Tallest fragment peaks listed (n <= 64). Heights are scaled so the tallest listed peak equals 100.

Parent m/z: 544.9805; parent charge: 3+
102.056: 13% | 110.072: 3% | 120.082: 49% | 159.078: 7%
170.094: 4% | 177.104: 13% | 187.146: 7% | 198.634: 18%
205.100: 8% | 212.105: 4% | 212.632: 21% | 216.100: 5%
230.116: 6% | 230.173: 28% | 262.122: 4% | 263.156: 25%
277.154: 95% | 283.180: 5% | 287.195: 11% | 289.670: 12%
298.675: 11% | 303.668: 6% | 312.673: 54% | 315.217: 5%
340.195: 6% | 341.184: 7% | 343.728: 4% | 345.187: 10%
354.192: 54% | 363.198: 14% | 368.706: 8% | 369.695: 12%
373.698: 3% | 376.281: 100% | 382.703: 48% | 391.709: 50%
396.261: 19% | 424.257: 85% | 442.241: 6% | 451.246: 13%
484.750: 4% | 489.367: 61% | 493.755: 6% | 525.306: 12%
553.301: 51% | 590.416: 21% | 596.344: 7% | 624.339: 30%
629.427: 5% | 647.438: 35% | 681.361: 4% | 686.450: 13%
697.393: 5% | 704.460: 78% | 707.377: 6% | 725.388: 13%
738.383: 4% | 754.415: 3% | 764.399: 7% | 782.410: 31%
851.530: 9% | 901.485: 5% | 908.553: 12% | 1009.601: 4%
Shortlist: {"[TMT6plex]-GHEATGFGGTLK[TMT6plex]": "secure"}
PTMs: a TMT 6/10/11-plex tag on the N-terminus and a TMT 6/10/11-plex tag on K12 | Formula: C67[13C]8H119N17[15N]2O21 | Calculated mass: 1631.9037 Da | Precursor mass error: +9.8 ppm | Matched intensity: 87% | Bond coverage: 11 of 11 | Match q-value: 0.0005 | Source protein: 4Fe-4S ferredoxin iron-sulfur binding domain protein (Dhaf_4103, B8FTM0) | Protein positions: 156-167 | Protein's organism: Desulfitobacterium hafniense | Stretches of unproven order: none
Identified fragments: 376.281 -> y1+, 489.367 -> y2+, 590.416 -> y3+, 647.438 -> y4+, 704.460 -> y5+, 851.530 -> y6+, 908.553 -> y7+, 1009.601 -> y8+, 287.195 -> b1+, 424.257 -> b2+, 212.632 -> b2++, 553.301 -> b3+, 277.154 -> b3++, 624.339 -> b4+, 312.673 -> b4++, 725.388 -> b5+, 363.198 -> b5++, 782.410 -> b6+, 391.709 -> b6++, 493.755 -> b8++, 629.427 -> y4-H2O+, 315.217 -> y4-H2O++, 686.450 -> y5-H2O+, 343.728 -> y5-H2O++, 596.344 -> y10-H2O++, 303.668 -> b4-H2O++, 707.377 -> b5-H2O+, 354.192 -> b5-H2O++, 764.399 -> b6-H2O+, 382.703 -> b6-H2O++, 484.750 -> b8-H2O++, 396.261 -> a2+, 525.306 -> a3+, 697.393 -> a5+, 754.415 -> a6+, 159.078 -> TG internal, 177.104 -> GF-CO internal, 205.100 -> GF internal, 212.105 -> ATG-H2O internal, 216.100 -> GGT internal, 230.116 -> ATG internal, 262.122 -> GFG internal, 102.056 -> Imm-E, 110.072 -> Imm-H, 120.082 -> Imm-F, 230.173 -> cleaved tag

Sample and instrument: The sample analysed here came from Desulfitobacterium hafniense DCB-2. Experimental condition: strain: DCB-2; material: cells; extract: OFF-Gel peptide fraction; fraction: 09. Cleaved with trypsin. Acquired on Orbitrap Fusion Lumos with HCD.